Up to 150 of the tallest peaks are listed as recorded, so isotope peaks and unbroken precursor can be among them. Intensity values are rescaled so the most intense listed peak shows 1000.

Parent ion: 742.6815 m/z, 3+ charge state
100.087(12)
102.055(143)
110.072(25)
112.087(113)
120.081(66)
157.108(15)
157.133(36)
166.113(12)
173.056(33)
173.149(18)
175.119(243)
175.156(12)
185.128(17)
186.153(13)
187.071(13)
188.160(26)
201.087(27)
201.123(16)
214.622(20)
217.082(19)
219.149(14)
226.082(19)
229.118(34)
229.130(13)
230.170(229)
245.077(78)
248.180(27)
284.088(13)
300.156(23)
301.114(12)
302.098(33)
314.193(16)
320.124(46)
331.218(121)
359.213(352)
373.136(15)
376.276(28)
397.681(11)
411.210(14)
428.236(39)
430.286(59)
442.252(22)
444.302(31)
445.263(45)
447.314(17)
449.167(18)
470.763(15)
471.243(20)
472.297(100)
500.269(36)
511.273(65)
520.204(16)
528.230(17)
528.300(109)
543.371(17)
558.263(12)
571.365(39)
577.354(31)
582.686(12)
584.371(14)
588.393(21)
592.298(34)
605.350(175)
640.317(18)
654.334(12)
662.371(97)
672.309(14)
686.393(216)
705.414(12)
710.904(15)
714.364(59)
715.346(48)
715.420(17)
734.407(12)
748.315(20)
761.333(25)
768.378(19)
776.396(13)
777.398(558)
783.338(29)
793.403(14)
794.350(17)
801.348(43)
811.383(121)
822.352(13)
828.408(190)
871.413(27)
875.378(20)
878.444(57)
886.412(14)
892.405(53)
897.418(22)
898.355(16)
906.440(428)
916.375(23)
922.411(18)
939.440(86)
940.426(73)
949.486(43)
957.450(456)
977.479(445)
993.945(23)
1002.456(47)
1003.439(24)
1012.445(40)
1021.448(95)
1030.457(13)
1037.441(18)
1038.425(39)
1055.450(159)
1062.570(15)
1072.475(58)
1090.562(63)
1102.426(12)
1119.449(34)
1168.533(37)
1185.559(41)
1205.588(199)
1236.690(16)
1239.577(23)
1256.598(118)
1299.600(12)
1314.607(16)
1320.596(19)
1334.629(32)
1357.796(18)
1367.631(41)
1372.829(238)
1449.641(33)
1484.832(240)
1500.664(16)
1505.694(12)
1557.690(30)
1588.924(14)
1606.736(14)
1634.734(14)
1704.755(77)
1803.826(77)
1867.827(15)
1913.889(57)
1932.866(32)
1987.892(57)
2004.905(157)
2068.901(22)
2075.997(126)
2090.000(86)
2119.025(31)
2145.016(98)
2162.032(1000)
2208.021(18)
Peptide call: [+229.1629]-EVFGDEAIDENGEM[+15.9949]NRR, high
Modified residues: a TMT 6/10/11-plex tag on the N-terminus and oxidation on M14 | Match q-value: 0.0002 | From protein: Dephospho-CoA kinase (coaE, P63830) | Order taken from the database: V2-F3, N11-G12
Peak identities:
b5: 777.398
y8-CH4SO: 957.450
b7: 977.479
b6: 906.440
b1: 359.213
y1: 175.119
intact tag: 230.170
b9: 1205.588
y7-CH4SO: 828.408
b3: 605.350
imm(E): 102.055
y2: 331.218
y11-CH4SO: 1256.598
imm(R-NH3): 112.087
y4-CH4SO: 528.300
b4: 662.371
y8: 1021.448
y15-CH4SO: 1704.755
y16-CH4SO: 1803.826
imm(F): 120.081
b8: 1090.562
y6-CH4SO: 714.364
a2: 430.286
y9-CH4SO: 1072.475
a6: 878.444
y7: 892.405
internal FGD: 320.124
y3: 445.263
a7: 949.486
y10-CH4SO: 1185.559
y3-NH3: 428.236
y9-NH3: 1119.449
y4: 592.298
internal GDE: 302.098
y12: 1449.641
b10: 1334.629
a3: 577.354
y14-CH4SO: 1557.690
y6-NH3: 761.333
y8-H2O: 1003.439
internal AID: 300.156
y3-NH3++: 214.622
y7-NH3: 875.378
y11: 1320.596
internal FGDE: 449.167
y13-CH4SO: 1500.664
y2-NH3: 314.193
a8: 1062.570
internal GDEA: 373.136
y16: 1867.827
y1-H2O: 157.108
a13: 1606.736
b13: 1634.734
internal GDE-H2O: 284.088
internal ENG: 301.114
b12: 1505.694
y2++: 166.113

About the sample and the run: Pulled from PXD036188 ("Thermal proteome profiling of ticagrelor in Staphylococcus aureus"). The sample derives from Staphylococcus aureus. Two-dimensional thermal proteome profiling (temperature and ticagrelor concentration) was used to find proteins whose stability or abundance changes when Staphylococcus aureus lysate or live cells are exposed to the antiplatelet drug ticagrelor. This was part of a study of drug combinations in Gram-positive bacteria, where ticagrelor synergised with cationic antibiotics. Conditions of this sample: tmt mix: ticagrelor doses and temperatures (2D thermal proteome profiling). The enzyme used for digestion was trypsin. Measured on Q Exactive.